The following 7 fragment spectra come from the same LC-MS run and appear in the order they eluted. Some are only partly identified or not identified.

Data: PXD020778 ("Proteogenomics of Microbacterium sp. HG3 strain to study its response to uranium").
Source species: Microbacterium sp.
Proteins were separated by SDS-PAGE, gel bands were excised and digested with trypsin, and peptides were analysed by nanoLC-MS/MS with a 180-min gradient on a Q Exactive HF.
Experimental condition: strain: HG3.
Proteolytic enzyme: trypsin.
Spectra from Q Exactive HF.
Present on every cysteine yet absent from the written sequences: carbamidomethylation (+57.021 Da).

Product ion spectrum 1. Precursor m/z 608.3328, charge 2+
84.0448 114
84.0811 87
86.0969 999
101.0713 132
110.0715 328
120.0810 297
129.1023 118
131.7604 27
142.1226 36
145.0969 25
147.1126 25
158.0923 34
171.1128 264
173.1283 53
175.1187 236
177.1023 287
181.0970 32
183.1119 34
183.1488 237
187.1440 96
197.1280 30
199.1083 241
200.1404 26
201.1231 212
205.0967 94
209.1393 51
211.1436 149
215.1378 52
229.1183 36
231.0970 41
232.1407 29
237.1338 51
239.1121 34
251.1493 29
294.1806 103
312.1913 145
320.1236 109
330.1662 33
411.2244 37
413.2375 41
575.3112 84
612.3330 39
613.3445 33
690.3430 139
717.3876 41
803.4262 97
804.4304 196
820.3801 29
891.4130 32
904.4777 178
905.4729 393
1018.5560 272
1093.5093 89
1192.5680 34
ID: TPLTIDELASR - strong, 85%
Assignments: 175.1187 [y1] | 575.3112 [y5] | 690.3430 [y6] | 803.4262 [y7] | 904.4777 [y8] | 199.1083 [b2] | 312.1913 [b3] | 413.2375 [b4] | 158.0923 [y1-NH3] | 181.0970 [b2-H2O] | 294.1806 [b3-H2O] | 171.1128 [a2] | 330.1662 [int. TID] | 84.0448 [Imm-E-H2O] | 86.0969 [Imm-L/I]

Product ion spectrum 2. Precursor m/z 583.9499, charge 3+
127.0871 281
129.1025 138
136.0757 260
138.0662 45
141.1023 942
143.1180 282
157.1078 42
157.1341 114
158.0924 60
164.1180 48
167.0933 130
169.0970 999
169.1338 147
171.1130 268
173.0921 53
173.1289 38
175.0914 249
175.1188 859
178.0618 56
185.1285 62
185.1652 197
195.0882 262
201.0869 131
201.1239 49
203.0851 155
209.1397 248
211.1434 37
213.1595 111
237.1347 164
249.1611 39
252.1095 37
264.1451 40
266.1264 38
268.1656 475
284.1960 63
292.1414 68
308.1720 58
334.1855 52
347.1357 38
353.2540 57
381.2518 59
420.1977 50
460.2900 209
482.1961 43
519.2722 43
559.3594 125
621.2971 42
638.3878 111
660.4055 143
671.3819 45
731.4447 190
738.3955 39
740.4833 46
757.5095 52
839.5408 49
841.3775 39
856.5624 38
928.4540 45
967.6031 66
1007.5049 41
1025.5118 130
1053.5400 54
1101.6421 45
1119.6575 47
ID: AMAEESEEAAATVTALR - strong, 90%
Assignments: 175.1188 [y1] | 460.2900 [y4] | 559.3594 [y5] | 660.4055 [y6] | 731.4447 [y7] | 203.0851 [b2] | 157.1078 [y1-H2O] | 158.0924 [y1-NH3] | 175.0914 [a2]

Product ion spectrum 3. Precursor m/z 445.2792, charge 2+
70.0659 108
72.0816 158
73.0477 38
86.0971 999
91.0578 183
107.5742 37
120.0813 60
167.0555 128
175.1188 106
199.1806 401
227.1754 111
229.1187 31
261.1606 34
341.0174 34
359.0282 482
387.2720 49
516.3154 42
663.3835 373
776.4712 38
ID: ILFEVIR - very strong, 99%
Assignments: 175.1188 [y1] | 387.2720 [y3] | 516.3154 [y4] | 663.3835 [y5] | 776.4712 [y6] | 227.1754 [b2] | 199.1806 [a2] | 229.1187 [int. EV] | 261.1606 [int. LF] | 72.0816 [Imm-V] | 86.0971 [Imm-L/I] | 120.0813 [Imm-F]

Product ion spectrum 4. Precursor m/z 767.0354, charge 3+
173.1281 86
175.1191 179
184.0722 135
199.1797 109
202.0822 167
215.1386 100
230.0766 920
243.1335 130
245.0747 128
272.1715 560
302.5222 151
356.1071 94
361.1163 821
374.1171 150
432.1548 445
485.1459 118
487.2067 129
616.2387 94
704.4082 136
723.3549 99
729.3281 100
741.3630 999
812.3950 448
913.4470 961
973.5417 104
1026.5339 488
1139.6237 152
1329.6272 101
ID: NDMALLEDEELITAPHTSSGR - strong, 90%
Assignments: 175.1191 [y1] | 741.3630 [y7] | 812.3950 [y8] | 913.4470 [y9] | 1026.5339 [y10] | 1139.6237 [y11] | 230.0766 [b2] | 361.1163 [b3] | 432.1548 [b4] | 723.3549 [y7-H2O] | 202.0822 [a2] | 215.1386 [int. IT] | 243.1335 [int. LE] | 245.0747 [int. ED] | 356.1071 [int. EDE-H2O] | 374.1171 [int. EDE] | 487.2067 [int. LEDE]

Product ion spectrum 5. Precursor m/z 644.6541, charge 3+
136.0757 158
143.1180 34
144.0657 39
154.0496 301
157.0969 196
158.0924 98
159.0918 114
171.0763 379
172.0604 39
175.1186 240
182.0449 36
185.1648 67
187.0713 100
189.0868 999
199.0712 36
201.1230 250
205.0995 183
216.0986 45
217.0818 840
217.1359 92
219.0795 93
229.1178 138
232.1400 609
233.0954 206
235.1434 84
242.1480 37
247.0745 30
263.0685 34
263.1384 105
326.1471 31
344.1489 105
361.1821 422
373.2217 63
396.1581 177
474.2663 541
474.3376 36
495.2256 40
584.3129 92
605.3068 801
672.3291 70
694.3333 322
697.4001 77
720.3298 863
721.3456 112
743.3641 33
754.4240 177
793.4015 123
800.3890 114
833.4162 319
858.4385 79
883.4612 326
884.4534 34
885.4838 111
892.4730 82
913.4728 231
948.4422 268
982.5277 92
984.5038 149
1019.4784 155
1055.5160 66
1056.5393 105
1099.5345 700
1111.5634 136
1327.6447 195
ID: SEEGLRAGLADLDMIEGR - very strong, 99%
Assignments: 175.1186 [y1] | 232.1400 [y2] | 361.1821 [y3] | 474.2663 [y4] | 605.3068 [y5] | 720.3298 [y6] | 833.4162 [y7] | 948.4422 [y8] | 1019.4784 [y9] | 858.4385 [y16^2+] | 217.0818 [b2] | 672.3291 [b6] | 743.3641 [b7] | 800.3890 [b8] | 913.4728 [b9] | 984.5038 [b10] | 1099.5345 [b11] | 1327.6447 [b13] | 158.0924 [y1-NH3] | 199.0712 [b2-H2O] | 189.0868 [a2] | 187.0713 [int. EG] | 201.1230 [int. DL-CO] | 219.0795 [int. DM-CO] | 229.1178 [int. DL] | 242.1480 [int. AGL] | 247.0745 [int. DM]
Probably co-isolated: TMYVVPFSMGR (2+), giving 233.0954 [b2] | 396.1581 [b3] | 495.2256 [b4] | 694.3333 [y6] | 793.4015 [y7] | 892.4730 [y8]

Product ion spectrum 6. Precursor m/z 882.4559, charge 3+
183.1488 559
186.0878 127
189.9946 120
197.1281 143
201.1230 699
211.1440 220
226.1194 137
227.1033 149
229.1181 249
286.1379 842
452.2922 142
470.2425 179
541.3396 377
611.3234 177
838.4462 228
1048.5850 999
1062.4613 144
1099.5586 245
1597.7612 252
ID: DLGLWNDEQRDALAPIVQAIHDR - weak, 60%
Assignments: 611.3234 [y5] | 838.4462 [y7] | 1048.5850 [y9] | 229.1181 [b2] | 286.1379 [b3] | 1597.7612 [b14] | 201.1230 [a2] | 183.1488 [int. PI-CO] | 211.1440 [int. PI]

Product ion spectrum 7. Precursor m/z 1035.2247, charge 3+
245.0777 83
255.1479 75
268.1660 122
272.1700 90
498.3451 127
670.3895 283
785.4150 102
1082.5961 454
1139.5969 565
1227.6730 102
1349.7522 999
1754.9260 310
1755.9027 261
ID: KATELGPSSLGSVIDEGLPLGPTVDGDLLPR - strong, 90%
Assignments: 272.1700 [y2] | 498.3451 [y4] | 670.3895 [y6] | 785.4150 [y7] | 1082.5961 [y10] | 1139.5969 [y11] | 1349.7522 [y13] | 1227.6730 [b13] | 1754.9260 [b18] | 255.1479 [y2-NH3] | 245.0777 [int. DE] | 268.1660 [int. LGP]